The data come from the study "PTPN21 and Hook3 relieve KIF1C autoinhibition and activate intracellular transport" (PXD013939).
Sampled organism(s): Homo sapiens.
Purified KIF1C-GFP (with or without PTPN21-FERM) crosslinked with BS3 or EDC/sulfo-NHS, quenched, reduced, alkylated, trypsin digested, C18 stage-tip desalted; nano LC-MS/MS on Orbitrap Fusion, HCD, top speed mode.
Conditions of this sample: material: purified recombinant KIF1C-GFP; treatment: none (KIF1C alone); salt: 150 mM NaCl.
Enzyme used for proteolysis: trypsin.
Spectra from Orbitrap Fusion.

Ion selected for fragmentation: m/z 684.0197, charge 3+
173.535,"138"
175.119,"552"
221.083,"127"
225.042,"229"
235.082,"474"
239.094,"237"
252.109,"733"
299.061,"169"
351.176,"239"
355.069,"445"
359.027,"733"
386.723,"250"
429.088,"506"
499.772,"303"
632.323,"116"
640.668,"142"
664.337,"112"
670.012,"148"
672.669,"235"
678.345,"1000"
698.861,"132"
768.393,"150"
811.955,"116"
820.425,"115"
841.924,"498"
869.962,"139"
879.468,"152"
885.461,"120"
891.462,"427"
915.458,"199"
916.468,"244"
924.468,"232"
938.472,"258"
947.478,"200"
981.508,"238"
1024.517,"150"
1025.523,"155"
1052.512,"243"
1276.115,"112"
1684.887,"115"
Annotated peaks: 678.345 prec-NH3 3+, 252.109 b(2), 175.119 y(1), 841.924 y(13)-NH3 2+, 235.082 b(2)-NH3, 891.462 y(14)-NH3 2+, 499.772 y(8) 2+, 938.472 b(15) 2+, 386.723 y(6) 2+, 1052.512 b(8), 351.176 b(3), 981.508 y(8)-NH3, 915.458 b(7), 1025.523 prec 2+, 768.393 y(12)-NH3 2+, 1024.517 a(8), 698.861 y(11) 2+
Candidates: {"NHVFRFNHPEQARLER": "90%"}
PTMs: none | Monoisotopic mass: 2049.0405 Da | Precursor error: -1.6 ppm | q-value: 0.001 | Protein's organism: Homo sapiens